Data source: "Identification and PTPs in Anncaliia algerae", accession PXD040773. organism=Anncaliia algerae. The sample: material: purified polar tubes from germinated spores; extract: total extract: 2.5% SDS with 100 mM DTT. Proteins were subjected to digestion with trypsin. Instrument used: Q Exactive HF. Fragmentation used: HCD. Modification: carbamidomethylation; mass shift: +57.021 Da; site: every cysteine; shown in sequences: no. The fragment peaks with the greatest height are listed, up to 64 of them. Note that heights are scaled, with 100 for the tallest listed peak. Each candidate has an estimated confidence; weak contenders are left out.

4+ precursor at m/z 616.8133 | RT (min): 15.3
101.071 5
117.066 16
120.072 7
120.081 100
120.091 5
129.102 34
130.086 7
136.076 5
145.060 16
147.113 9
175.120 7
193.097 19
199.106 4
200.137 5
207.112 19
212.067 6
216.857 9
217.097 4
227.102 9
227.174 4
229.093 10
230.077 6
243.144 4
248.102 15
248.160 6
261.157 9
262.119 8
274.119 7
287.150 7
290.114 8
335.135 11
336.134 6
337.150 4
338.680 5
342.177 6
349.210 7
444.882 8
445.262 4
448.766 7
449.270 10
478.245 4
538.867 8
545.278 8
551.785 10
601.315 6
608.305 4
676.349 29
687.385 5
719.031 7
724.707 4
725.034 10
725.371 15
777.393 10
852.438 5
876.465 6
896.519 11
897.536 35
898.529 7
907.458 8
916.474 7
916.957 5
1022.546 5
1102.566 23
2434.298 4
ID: GSFNNLQTEN(+0.98)KKPEVTPTETTK
Confidence: 0.80
Lower-ranked matches: GSFNNLQTENKKPEVTPTETTK as its M+1 isotope, 0.05; anything else, 0.15
Protein match: Polar tube protein 2 (H312_03393, A0A059EWU7); Residues: 281-302; Precursor neutral mass: 2463.224 Da
Labelled peaks under the best match: 147.113 -> y1; 248.160 -> y2; 349.210 -> y3; 478.245 -> y4; 676.349 -> y6; 338.680 -> y6^2; 777.393 -> y7; 876.465 -> y8; 1102.566 -> y10; 551.785 -> y10^2; 852.438 -> y15^2; 916.474 -> y16^2; 725.034 -> y19^3; 145.060 -> b2; 129.102 -> y1-18; 130.086 -> y1-17; 907.458 -> y16-18^2; 274.119 -> b3-18; 117.066 -> a2; 199.106 -> int TP; 227.102 -> int PE; 229.093 -> int NN; 262.119 -> int FN; 342.177 -> int NNL; 101.071 -> Q immonium; 120.081 -> F immonium; 725.371 -> y19^3 13C